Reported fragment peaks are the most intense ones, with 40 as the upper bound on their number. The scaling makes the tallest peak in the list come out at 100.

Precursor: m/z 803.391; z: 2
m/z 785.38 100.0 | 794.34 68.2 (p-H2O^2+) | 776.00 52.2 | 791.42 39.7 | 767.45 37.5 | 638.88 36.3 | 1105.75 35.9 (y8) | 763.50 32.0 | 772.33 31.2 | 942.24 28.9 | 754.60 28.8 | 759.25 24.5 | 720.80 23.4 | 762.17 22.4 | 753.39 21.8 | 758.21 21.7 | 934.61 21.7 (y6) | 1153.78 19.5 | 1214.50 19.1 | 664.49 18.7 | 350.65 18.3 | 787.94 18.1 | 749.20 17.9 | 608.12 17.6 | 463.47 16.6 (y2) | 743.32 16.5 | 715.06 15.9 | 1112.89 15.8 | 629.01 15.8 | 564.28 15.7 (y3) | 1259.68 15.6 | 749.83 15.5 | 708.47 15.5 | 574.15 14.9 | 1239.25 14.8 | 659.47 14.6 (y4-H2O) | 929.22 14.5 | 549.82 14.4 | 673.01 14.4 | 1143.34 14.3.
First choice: [Acetyl]-AEEEGNQEITSK[TMT6plex]
ID confidence: 90%
Modifications: acetylation on the N-terminus and a TMT 6/10/11-plex tag on K12; Elemental formula: C63[13C]4H109N16[15N]O28; Calculated mass: 1604.7733 Da; Cleavages seen: 4 of 11; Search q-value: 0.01; Protein match: Swi5-dependent recombination DNA repair protein 1 homolog (rCG_57555, A6JHR1); Position in protein: 2-13; Organism: Rattus norvegicus; Neutral mass: 1604.767 Da; Order not shown by the fragments: A1-E4, G5-N6, Q7-I9, S11-K12

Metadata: Material from Rattus norvegicus was analysed. Sample details: strain: Han Wistar (RjHan:WI); time: 12 weeks on diet; diet: CDAA and CSAA animals mixed in one TMT plex. enzyme=trypsin. Instrument: Orbitrap Fusion Lumos; fragmentation: CID. Fragment m/z values are accurate only to about 0.5.